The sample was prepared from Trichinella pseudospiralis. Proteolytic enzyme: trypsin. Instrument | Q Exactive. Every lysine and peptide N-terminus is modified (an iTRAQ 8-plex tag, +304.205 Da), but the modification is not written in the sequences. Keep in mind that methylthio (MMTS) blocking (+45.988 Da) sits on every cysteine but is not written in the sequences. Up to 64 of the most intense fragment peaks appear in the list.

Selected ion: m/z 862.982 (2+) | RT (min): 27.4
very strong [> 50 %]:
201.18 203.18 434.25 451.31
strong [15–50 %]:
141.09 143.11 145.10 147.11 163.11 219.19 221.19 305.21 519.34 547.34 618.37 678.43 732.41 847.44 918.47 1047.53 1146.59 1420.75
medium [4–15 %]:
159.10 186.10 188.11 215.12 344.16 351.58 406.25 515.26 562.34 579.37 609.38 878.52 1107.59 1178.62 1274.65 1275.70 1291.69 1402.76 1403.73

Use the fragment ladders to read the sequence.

The 2+ precursor ion, m/z 862.982, has neutral mass 1723.949 Da.

Reading from the C-terminal end, the y series starts at water plus a proton (19.018):
y1 451.31: +432.29 = K(+304.21)
y2 579.37: +128.06 = Q
y3 678.43: +99.06 = V
y5 878.52: +200.09 = possibly A + E (order not shown)
y7 1107.59: +229.07 = possibly D + N (order not shown)
y8 1178.62: +71.03 = A
y9 1291.69: +113.07 = L/I
Gap from the last y ion to MH+: 433.27 = E with the terminal +304.21

b-ion series, N-terminus onward, starting at 1.007 (a proton):
b1 434.25: +433.24 = E with the terminal +304.21
b2 547.34: +113.09 = L/I
b3 618.37: +71.03 = A
b4 732.41: +114.04 = N
b5 847.44: +115.03 = D
b6 918.47: +71.03 = A
b7 1047.53: +129.06 = E
b8 1146.59: +99.06 = V
b9 1274.65: +128.06 = Q
Whole peptide (MH+, less water) minus the last b ion: 432.30 = K(+304.21)

Sequence matched: ELANDAEVQK (theoretical mass 1723.957 Da). These steps cannot tell L from I.

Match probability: 0.99
Interpreted peaks: b1 434.25; y1 451.31; b5 847.44; b7 1047.53; b3 618.37; b2 547.34; a2 519.34; b8 1146.59; b6 918.47; b4 732.41; y3 678.43; y2-NH3 562.34; b9 1274.65; y5 878.52; y2 579.37; y8 1178.62; a1 406.25; y9 1291.69; y7 1107.59